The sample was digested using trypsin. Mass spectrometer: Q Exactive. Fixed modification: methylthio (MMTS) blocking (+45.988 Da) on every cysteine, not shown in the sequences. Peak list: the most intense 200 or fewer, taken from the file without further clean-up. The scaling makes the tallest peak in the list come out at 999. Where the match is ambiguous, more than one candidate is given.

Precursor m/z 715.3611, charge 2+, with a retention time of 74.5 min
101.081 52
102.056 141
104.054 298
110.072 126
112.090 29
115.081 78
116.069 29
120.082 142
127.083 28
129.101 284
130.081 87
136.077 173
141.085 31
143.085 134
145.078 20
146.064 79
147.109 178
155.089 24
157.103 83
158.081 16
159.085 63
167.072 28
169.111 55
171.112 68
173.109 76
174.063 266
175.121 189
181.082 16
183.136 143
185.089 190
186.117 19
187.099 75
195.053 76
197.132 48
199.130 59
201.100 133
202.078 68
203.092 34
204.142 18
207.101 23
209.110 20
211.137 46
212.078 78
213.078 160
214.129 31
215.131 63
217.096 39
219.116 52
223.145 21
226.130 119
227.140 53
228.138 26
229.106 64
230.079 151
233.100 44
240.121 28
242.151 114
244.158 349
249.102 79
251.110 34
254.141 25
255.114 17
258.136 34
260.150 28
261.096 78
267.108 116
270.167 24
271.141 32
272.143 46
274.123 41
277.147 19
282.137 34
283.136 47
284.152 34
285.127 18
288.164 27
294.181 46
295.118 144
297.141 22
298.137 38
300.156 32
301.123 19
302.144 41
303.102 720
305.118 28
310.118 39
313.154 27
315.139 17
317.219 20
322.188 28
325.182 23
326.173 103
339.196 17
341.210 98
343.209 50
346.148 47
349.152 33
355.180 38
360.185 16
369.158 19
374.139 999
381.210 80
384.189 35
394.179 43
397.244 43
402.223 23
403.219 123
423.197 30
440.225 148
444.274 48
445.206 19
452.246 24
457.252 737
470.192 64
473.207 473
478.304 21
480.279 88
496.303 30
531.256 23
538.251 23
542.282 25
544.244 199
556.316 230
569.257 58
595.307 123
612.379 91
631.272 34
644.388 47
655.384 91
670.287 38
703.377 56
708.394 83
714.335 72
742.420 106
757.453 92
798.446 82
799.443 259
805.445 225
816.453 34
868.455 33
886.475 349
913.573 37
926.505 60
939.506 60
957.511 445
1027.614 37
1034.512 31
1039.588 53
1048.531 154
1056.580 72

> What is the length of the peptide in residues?
Peptide length = 14 residues.

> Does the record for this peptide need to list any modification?
Yes, the peptide is modified: acetylation on the N-terminus.

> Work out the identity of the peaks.
m/z 102.056: E immonium
m/z 104.054: M immonium
m/z 146.064: a(1)+
m/z 171.112: int AV
m/z 175.121: y(1)+
m/z 242.151: int AVA
m/z 300.156: int EAV
m/z 303.102: b(2)+
m/z 374.139: b(3)+
m/z 440.225: y(4)-NH3+
m/z 457.252: y(4)+
m/z 473.207: b(4)+
m/z 544.244: b(5)+
m/z 556.316: y(5)+
m/z 631.272: b(6)+
m/z 655.384: y(6)+
m/z 670.287: b(7)-H2O+
m/z 742.420: y(7)+
m/z 799.443: y(8)+
m/z 886.475: y(9)+
m/z 939.506: y(10)-H2O+
m/z 957.511: y(10)+
m/z 1056.580: y(11)+

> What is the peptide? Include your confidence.
[+42.0106]-MEAVASGSVVPANR
Match confidence: confident, 99%

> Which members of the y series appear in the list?
y1, y4, y5, y6, y7, y8, y9, y10 and y11.

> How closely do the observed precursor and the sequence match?
The theoretical m/z is 715.3588, which gives an error of +3.2 ppm.